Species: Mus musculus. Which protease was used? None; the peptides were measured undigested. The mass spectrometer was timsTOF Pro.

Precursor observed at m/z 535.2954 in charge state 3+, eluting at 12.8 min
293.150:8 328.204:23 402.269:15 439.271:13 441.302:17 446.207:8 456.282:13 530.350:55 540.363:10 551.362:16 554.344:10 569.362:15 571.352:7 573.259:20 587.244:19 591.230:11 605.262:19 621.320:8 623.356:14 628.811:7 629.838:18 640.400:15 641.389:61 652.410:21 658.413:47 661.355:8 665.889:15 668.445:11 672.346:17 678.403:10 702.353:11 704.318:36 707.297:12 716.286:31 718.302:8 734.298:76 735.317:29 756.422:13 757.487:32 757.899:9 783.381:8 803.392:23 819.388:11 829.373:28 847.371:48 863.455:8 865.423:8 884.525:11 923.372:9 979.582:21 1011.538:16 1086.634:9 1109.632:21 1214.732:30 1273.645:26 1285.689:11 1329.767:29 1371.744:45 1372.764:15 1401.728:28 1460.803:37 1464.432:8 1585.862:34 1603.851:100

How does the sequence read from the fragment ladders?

With a charge of 3+, the precursor at m/z 535.2954 amounts to 1602.864 Da as a neutral molecule.

The y ions, taken from the C-terminus, build up from water plus a proton (19.018):
y? 402.269: +383.251 = residues not identified by this step
y? 658.413: +256.144 = maybe K + Q; order not shown
y? 757.487: +99.074 = V
y? 1086.634: +329.147 = residues not identified by this step
y? 1214.732: +128.098 = K
y? 1329.767: +115.035 = D
y? 1460.803: +131.036 = M
MH+ - last y ion: 143.07 = T with the terminal +42.01

b series | from N-terminus | start H+ (1.007):
b? 605.262: +604.255 = residues not identified by this step
b? 734.298: +129.036 = E
b? 847.371: +113.073 = L/I
b? 1273.645: +426.274 = residues not identified by this step
b? 1401.728: +128.083 = K
Subtracting water and the last b ion from MH+: 184.13 = maybe A + L/I; order not shown

The complement of y 1086.634 lies 87.02 from b 605.262: S
The complement of y 402.269 lies 71.04 from b 1273.645: A

Partial sequence: (ac)-TMDKSELV(256.144 Da)AK(184.13 Da). Read L as L or I.

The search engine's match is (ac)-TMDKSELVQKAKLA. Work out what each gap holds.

QK weighs 256.154, for the gap of 256.144.
LA weighs 184.121, for the gap of 184.13.
Calculated mass 1602.865 Da; observed 1602.864 Da.

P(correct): 99%
Peak labels: 1603.85 is precursor, 734.30 is b6, 641.39 is y6-NH3, 847.37 is b7, 658.41 is y6, 1460.80 is y13, 757.49 is y7, 716.29 is b6-H2O, 1214.73 is y11, 1329.77 is y12, 1401.73 is b12, 829.37 is b7-H2O, 1273.65 is b11, 605.26 is b5, 587.24 is b5-H2O, 402.27 is y4, 819.39 is a7, 1086.63 is y10, 757.90 is b13++, 628.81 is b11-NH3++